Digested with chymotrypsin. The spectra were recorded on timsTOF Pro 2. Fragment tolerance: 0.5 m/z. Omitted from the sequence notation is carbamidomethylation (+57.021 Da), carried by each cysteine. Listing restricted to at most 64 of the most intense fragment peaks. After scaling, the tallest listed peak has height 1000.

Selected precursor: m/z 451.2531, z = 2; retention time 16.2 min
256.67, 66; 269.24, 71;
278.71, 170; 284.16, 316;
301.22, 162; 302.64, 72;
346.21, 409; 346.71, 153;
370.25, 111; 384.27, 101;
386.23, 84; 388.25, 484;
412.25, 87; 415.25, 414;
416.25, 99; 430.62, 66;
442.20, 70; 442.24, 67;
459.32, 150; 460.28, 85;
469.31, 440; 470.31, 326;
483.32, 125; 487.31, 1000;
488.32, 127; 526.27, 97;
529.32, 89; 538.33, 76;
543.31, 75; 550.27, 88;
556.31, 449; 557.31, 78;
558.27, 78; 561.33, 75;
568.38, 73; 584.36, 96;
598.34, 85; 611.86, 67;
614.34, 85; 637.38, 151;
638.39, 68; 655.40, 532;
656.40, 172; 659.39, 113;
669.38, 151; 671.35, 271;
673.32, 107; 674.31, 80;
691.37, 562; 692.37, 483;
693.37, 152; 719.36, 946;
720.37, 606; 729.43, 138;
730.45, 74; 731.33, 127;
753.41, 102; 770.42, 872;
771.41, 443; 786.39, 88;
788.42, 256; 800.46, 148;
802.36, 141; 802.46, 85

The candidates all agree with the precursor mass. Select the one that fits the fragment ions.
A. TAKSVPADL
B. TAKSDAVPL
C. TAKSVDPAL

A = TAKSVPADL.

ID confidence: 98%
Interpreted peaks: 284.16 is b3-NH3 | 301.22 is b3 | 370.25 is b4-H2O | 388.25 is b4 | 415.25 is y4 | 416.25 is y4 13C | 442.20 is parent-H2O++ | 459.32 is a5 | 469.31 is b5-H2O | 487.31 is b5 | 488.32 is b5 13C | 584.36 is b6 | 637.38 is b7-H2O | 655.40 is b7 | 656.40 is b7 13C | 729.43 is y7 | 730.45 is y7 13C | 753.41 is b8-NH3 | 770.42 is b8 | 771.41 is b8 13C | 800.46 is y8